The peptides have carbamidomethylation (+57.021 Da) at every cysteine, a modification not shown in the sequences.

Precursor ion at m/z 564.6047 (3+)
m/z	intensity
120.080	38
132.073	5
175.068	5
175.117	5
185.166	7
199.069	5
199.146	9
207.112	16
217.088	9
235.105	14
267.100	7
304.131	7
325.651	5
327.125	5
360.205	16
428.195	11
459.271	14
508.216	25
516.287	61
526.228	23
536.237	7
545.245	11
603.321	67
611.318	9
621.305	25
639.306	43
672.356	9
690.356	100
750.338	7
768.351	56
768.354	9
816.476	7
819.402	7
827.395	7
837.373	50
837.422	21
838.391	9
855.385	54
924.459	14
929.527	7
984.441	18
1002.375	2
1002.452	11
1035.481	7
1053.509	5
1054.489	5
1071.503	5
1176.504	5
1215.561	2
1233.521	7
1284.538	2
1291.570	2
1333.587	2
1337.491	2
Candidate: HETASIESFSSGVANR (99%)
Calculated mass: 1690.7911 Da; Mass error: +0.7 ppm; Residues the ladder does not order: H1-S5, A14-N15
Ions assigned: {"175.117": "y1", "360.205": "y3", "459.271": "y4", "516.287": "y5", "603.321": "y6", "690.356": "y7", "837.422": "y8", "924.459": "y9", "1053.509": "y10", "526.228": "b5", "639.306": "b6", "768.351": "b7", "855.385": "b8", "428.195": "b8^2+", "1002.452": "b9", "545.245": "b10^2+", "1176.504": "b11", "1233.521": "b12", "819.402": "y8-H2O", "1035.481": "y10-H2O", "508.216": "b5-H2O", "621.305": "b6-H2O", "750.338": "b7-H2O", "837.373": "b8-H2O", "984.441": "b9-H2O", "536.237": "b10-H2O^2+", "611.318": "a6", "827.395": "a8", "120.080": "F immonium"}

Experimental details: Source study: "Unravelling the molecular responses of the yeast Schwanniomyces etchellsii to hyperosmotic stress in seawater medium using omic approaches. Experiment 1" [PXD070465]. Conditions of this sample: organism: Schwanniomyces etchellsii; strain: CECT 11406; material: yeast cells. Enzyme used for proteolysis: trypsin. Measured on TripleTOF 6600+.